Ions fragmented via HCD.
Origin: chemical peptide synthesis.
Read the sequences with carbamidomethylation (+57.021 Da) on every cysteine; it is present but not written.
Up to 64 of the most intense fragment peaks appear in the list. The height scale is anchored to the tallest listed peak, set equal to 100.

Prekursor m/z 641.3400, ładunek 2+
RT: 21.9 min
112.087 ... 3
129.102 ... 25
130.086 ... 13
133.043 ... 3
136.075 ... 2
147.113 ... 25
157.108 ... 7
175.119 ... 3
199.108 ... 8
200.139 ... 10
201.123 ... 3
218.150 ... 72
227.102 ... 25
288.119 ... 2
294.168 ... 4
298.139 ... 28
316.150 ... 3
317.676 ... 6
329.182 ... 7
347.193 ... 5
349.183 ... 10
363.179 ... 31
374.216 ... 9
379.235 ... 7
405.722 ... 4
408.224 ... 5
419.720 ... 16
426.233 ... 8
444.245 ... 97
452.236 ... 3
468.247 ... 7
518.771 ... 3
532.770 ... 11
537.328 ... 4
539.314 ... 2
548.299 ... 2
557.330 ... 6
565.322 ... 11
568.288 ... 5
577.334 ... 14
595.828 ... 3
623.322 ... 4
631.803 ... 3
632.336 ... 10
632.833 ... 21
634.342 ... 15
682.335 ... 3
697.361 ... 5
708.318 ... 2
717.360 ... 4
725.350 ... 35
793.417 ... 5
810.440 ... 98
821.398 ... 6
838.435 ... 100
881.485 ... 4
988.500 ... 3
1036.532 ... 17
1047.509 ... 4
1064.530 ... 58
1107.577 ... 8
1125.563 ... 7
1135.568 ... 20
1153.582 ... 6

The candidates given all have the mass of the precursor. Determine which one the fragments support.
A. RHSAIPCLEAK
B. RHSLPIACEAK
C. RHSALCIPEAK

RHSALCIPEAK, labeled C. How many b and y ions does each candidate match? 14 for A, 11 for B and 19 for C.

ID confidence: very high
Peak annotations:
ion	m/z
Imm-R-17	112.087
y(1)-18	129.102
y(1)-17	130.086
Imm-C(cam)	133.043
y(1)	147.113
PE-28 internal	199.108
y(2)-18	200.139
y(2)-17	201.123
y(2)	218.150
PE internal	227.102
b(2)	294.168
PEA internal	298.139
y(3)-18	329.182
y(3)	347.193
b(6)(2+)	363.179
b(7)(2+)	419.720
y(4)-18	426.233
y(4)	444.245
b(4)	452.236
b(8)(2+)	468.247
b(9)(2+)	532.770
a(5)	537.328
y(5)-18	539.314
b(5)-17	548.299
y(5)	557.330
b(5)	565.322
b(10)(2+)	568.288
p-18(2+)	632.336
p-17(2+)	632.833
a(6)	697.361
b(6)-17	708.318
y(6)	717.360
b(6)	725.350
a(7)	810.440
b(7)	838.435
a(9)	1036.532
b(9)-17	1047.509
b(9)	1064.530
a(10)	1107.577
y(10)	1125.563
b(10)	1135.568